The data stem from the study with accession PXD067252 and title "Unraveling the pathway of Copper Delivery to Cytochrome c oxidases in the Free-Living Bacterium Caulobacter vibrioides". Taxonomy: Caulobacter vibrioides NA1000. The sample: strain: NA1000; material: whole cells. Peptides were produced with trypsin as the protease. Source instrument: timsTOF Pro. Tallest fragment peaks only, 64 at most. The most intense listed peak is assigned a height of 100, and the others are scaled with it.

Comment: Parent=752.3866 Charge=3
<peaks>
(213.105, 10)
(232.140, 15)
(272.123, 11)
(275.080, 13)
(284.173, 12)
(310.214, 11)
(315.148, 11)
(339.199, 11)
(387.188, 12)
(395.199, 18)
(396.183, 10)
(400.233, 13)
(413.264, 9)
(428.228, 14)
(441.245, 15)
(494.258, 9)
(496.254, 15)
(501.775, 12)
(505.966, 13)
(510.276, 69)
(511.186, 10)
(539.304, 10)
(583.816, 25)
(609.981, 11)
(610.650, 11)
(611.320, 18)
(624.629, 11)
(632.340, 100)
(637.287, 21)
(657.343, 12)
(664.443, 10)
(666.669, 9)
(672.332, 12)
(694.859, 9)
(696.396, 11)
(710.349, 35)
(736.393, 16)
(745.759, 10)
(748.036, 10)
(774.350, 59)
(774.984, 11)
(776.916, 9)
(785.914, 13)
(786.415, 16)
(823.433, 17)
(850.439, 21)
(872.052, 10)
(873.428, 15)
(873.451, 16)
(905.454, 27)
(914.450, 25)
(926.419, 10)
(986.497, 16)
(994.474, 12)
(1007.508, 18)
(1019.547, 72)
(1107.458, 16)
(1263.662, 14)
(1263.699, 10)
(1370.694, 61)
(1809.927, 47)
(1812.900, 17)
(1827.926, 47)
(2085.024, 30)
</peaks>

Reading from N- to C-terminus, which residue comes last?
Arginine, written R.

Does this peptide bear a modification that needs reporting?
No, none to report.

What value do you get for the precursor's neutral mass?
Taking the proton mass 1.00728 off the m/z and then multiplying by 3 gives 2254.138 Da.

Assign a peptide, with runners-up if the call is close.
AVAWQETVGLDVLVHGEFER
Certainty: very strong

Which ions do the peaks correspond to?
1370.69 y12
774.35 y6
1809.93 y16-H2O
1827.93 y16
2085.02 y18
905.45 y16-H2O++
914.45 y16++
850.44 y15++
637.29 y5
1007.51 y17++
786.42 y14++ isotope
986.50 y8
873.43 y7
428.23 b4
400.23 a4
785.91 y14++
657.34 y11++
387.19 int(ETVG)
776.92 y14-H2O++